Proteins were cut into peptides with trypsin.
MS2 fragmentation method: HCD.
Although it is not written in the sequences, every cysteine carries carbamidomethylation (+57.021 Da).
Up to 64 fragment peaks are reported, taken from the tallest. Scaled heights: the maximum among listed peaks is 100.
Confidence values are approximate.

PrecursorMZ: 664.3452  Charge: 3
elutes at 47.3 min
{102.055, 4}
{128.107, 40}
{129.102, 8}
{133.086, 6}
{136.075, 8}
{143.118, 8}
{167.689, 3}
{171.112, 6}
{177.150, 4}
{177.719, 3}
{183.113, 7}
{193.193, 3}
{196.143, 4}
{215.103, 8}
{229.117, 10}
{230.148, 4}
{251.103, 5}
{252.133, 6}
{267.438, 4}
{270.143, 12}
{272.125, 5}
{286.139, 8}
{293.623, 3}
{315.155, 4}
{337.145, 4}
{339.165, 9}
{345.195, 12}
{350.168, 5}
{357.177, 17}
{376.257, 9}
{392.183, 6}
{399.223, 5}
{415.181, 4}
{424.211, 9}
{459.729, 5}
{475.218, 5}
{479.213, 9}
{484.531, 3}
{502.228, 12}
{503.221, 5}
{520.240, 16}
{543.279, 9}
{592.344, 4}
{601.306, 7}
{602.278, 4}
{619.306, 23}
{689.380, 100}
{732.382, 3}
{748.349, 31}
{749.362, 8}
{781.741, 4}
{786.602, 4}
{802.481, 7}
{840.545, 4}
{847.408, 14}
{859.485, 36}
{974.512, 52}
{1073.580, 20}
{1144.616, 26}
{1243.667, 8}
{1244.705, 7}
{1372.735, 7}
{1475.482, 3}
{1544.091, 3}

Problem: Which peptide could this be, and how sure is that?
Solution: [+42.0106]-INSYVEVAVDGLPSETKK - 0.90

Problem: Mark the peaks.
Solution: {"imm(E)": 102.055, "a1": 128.107, "y1-H2O": 129.102, "imm(Y)": 136.075, "internal VA-CO": 143.118, "internal VA": 171.112, "internal VD": 215.103, "internal VE": 229.117, "internal TK": 230.148, "internal SY": 251.103, "b2-H2O": 252.133, "b2": 270.143, "internal VDG": 272.125, "internal AVD": 286.139, "b3-H2O": 339.165, "y6 2+": 345.195, "internal SYV": 350.168, "b3": 357.177, "y3": 376.257, "internal YVE": 392.183, "internal VEVA": 399.223, "internal PSET": 415.181, "internal SYVE": 479.213, "b4-H2O": 502.228, "b4-NH3": 503.221, "b4": 520.240, "internal PSETK": 543.279, "b5-H2O": 601.306, "b5-NH3": 602.278, "b5": 619.306, "y6": 689.380, "b6": 748.349, "b7": 847.408, "y8": 859.485, "y9": 974.512, "y10": 1073.580, "y11": 1144.616, "y12": 1243.667, "y13": 1372.735}

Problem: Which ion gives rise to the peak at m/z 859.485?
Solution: Assignment for m/z 859.485: y8, i.e. the last 8 residues (GLPSETKK), charge 1+.

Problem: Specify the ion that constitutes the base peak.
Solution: The ion y6 gives the peak at m/z 689.380; it corresponds to the last 6 residues (PSETKK), charge 1+.